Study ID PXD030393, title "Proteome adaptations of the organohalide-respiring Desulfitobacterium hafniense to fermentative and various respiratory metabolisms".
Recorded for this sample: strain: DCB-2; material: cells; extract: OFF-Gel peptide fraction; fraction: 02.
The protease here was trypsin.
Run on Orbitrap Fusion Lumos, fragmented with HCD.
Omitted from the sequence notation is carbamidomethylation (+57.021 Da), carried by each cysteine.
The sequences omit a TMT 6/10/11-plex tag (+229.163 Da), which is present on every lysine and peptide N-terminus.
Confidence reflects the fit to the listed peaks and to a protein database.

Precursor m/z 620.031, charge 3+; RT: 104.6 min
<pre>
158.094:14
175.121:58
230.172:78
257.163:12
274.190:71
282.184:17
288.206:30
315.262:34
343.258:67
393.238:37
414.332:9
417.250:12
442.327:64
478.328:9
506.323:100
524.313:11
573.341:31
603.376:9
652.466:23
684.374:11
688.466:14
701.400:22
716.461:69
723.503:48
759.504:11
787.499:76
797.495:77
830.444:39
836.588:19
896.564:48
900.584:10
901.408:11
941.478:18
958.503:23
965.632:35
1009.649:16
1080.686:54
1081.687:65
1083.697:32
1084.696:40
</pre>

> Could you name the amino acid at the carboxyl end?
Residue: arginine (R).

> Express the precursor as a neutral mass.
1857.071 Da, the result of (m/z minus 1.00728) times 3.

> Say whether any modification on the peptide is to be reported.
No modification to report.

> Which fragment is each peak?
y1 = 175.121; y2 = 288.206; y3 = 417.250; y5 = 573.341; y6 = 701.400; y7 = 830.444; y8 = 958.503; b1 = 393.238; b2 = 506.323; b3 = 603.376; b4 = 716.461; b5 = 787.499; b6 = 900.584; y1-NH3 = 158.094; y6-NH3 = 684.374; y8-NH3 = 941.478; a2 = 478.328; a4 = 688.466; a5 = 759.504; int PLA = 282.184; whole tag = 230.172

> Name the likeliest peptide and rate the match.
YLPLALQEQGVEIR, firm

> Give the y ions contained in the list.
y1, y2, y3, y5, y6, y7 and y8.

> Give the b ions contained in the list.
b1, b2, b3, b4, b5 and b6.

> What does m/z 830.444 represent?
The ion y7 gives the peak at m/z 830.444; it corresponds to the last 7 residues (EQGVEIR), charge 1+.

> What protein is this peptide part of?
Glycogen synthase (glgA, B8G1G3), residues 25 to 38.